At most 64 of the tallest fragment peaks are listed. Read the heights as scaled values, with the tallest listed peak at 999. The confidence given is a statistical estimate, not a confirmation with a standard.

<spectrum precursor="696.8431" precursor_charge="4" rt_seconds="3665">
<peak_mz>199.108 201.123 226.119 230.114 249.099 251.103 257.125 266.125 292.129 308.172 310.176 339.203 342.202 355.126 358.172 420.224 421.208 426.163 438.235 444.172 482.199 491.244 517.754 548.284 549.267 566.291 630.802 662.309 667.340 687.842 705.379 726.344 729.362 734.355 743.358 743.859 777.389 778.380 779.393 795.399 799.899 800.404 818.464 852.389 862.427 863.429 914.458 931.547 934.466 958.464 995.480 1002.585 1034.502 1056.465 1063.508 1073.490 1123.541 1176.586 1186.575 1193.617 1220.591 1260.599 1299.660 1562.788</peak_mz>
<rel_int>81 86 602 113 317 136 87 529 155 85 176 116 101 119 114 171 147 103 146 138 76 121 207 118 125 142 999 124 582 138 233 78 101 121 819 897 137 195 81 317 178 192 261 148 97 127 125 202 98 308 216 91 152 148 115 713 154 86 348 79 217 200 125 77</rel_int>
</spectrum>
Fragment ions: 630.802 = b11(2+); 743.859 = b13(2+) iso1; 743.358 = b13(2+); 1073.490 = y8; 226.119 = internal-PQ; 667.340 = y5; 266.125 = b2; 1186.575 = y9; 795.399 = y6; 249.099 = b2-NH3; 958.464 = y7; 995.480 = b17(2+); 517.754 = b9(2+); 1260.599 = b11; 778.380 = y6-NH3; 800.404 = b14(2+) iso1; 799.899 = b14(2+); 310.176 = y2; 420.224 = y3-H2O; 292.129 = internal-YQ; 1034.502 = b9; 1056.465 = y8-NH3; 421.208 = y3-NH3; 438.235 = y3; 566.291 = y4; 777.389 = y6-H2O; 549.267 = y4-NH3; 1299.660 = y10; 734.355 = b6-NH3; 548.284 = y4-H2O; 339.203 = internal-PQI; 358.172 = internal-QTQ; 230.114 = internal-QT; 342.202 = internal-ILD; 257.125 = internal-QQ; 482.199 = b4
ID: HQSEIRPGEPEPQILDYQTQQYK, secure
Mods: none
Theoretical neutral mass: 2783.3515 Da
Precursor error: -2.9 ppm
Intensity explained: 74%
Bond coverage: 13 of 22
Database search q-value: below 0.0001
Residues the ladder does not order: H1-Q2, S3-E4, I5-E9, P10-E11, P12-Q13, Y22-K23

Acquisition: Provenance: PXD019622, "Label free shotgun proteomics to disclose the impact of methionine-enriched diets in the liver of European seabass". Organism(s): Dicentrarchus labrax. Recorded for this sample: material: liver; time: 85 days of feeding. Enzyme: trypsin. Instrument of acquisition: Q Exactive.